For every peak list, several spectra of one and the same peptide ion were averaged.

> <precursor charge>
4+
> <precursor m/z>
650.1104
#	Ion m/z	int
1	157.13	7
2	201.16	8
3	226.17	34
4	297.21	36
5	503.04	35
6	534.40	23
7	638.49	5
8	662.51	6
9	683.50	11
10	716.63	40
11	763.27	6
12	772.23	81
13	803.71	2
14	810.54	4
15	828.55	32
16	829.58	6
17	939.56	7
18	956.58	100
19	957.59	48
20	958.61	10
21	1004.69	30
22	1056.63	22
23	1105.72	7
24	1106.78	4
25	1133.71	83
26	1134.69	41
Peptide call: RVIVNTHAIEPQALVEFFGTLSR - tentative
Identified fragments: {"157.13": "y1-H2O", "503.04": "b9²⁺", "662.51": "y6-H2O", "683.50": "b6", "763.27": "b14-H2O²⁺", "772.23": "b14²⁺", "803.71": "b7-NH3", "810.54": "y7-NH3", "939.56": "y8-NH3", "956.58": "y8", "957.59": "y8+i", "1004.69": "b9", "1056.63": "y19-H2O²⁺", "1105.72": "a10", "1133.71": "b10", "1134.69": "b10+i"}

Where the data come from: organism=Zea mays. These are HCD spectra. Fragment masses are of low resolution, good to about 0.5 m/z.